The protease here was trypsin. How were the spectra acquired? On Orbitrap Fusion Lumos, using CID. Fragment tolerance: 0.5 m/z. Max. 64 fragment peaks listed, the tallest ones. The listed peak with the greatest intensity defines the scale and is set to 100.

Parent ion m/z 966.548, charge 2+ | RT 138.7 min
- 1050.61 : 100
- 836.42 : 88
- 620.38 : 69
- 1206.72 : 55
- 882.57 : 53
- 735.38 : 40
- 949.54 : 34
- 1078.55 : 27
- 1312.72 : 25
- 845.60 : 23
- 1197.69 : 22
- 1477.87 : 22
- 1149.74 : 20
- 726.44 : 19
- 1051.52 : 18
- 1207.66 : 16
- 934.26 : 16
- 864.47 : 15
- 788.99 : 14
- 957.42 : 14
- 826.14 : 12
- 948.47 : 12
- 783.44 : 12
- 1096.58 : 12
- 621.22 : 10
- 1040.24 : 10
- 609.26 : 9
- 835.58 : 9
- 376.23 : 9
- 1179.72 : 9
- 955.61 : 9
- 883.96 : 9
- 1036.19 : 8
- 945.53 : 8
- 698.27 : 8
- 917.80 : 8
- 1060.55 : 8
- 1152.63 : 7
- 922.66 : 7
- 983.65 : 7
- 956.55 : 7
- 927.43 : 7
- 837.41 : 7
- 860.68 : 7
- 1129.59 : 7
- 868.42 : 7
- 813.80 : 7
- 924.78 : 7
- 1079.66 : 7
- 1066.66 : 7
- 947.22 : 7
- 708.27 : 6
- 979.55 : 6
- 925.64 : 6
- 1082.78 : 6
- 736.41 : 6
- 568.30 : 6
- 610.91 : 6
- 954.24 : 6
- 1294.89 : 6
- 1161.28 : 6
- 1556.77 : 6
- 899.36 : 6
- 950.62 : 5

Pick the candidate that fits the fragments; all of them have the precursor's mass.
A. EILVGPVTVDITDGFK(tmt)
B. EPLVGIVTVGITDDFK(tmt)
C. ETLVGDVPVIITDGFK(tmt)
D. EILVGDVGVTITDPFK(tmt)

Answer D: EILVGDVGVTITDPFK(tmt). Per candidate, the matched b and y ions number 7 for A, 7 for B, 2 for C and 19 for D.

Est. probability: 99%
Fragment matches:
y(1)	376.23
b(6)-H2O	609.26
y(3)	620.38
y(3) 13C	621.22
b(7)-H2O	708.27
b(7)	726.44
y(4)	735.38
y(4) 13C	736.41
b(8)	783.44
y(13)++	788.99
y(5)	836.42
y(5) 13C	837.41
y(14)++	845.60
b(9)-H2O	864.47
b(9)	882.57
y(6)	949.54
y(6) 13C	950.62
a(10)	955.61
prec-H2O++	957.42
b(10)	983.65
y(7)	1050.61
y(7) 13C	1051.52
b(11)-H2O	1078.55
b(11)	1096.58
y(8)	1149.74
b(12)-H2O	1179.72
b(12)	1197.69
y(9)	1206.72
y(9) 13C	1207.66
b(13)	1312.72
y(12)	1477.87
b(15)	1556.77